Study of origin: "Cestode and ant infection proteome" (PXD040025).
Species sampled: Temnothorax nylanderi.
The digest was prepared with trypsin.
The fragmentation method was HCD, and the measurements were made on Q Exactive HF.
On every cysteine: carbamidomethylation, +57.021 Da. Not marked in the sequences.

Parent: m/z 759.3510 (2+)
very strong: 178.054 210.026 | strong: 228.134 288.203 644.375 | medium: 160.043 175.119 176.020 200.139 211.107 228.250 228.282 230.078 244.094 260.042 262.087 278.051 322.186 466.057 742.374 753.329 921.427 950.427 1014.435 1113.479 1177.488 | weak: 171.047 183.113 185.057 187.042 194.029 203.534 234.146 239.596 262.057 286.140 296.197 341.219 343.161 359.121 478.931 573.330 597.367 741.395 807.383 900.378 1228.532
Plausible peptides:
  INIYNM[+15.9949]FQEDSK (99%)
PTMs: oxidation on M6 | Elemental formula: C66H100N16O23S | Error: +0.4 ppm | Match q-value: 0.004
Peak assignments:
  228.134 b(2)+
  1113.479 y(9)-CH4SO+
  200.139 a(2)+
  950.427 y(8)-CH4SO+
  1177.488 y(9)+
  211.107 b(2)-NH3+
  234.146 y(2)+
  341.219 b(3)+
  900.378 y(7)+